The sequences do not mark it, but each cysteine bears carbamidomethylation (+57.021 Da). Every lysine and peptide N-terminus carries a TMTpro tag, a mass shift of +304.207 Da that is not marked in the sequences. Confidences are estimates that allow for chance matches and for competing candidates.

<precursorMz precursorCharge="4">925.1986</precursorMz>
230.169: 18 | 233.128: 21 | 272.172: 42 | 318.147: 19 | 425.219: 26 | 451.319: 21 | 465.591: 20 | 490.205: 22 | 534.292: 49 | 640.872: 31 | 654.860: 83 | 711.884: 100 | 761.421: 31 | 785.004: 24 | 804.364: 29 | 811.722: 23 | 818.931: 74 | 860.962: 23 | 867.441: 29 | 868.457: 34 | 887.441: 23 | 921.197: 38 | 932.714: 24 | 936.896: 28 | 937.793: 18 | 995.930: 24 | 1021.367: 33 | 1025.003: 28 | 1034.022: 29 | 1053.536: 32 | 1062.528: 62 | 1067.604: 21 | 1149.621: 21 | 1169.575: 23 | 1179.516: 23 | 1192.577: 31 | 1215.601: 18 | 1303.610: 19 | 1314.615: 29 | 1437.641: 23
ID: RDYSLQIQNVDVTDDGPYTCSVQTQHTPR
Reliability: probable, 90%
Chemical formula: C150[13C]7H246N44[15N]2O55S
Explained intensity: 54%
Observed mass: 3696.765 Da
Order taken from the database: R1-Q6, I7-Q8, T13-D15, P17-Y18, T19-C20, S21-V22, Q23-T27, P28-R29
Fragment assignments: 272.172 [y2]; 425.219 [y7-18^2]; 534.292 [b6^2]; 654.860 [b8^2]; 711.884 [b9^2]; 761.421 [b10^2]; 818.931 [b11^2]; 867.441 [y7]; 868.457 [b12^2]; 1025.003 [b15-18^2]; 1034.022 [b15^2]; 1053.536 [y9]; 1062.528 [b16^2]; 1192.577 [b18^2]; 1314.615 [y11]

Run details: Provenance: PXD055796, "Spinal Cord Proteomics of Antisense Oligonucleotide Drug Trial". Organism(s): Homo sapiens. Sample conditions: run type: fraction series; material: spinal cord tissue; extract: high-pH reversed-phase peptide fraction; fraction: 57. The proteins were cleaved with trypsin. Instrument = Orbitrap Astral; fragmentation = HCD.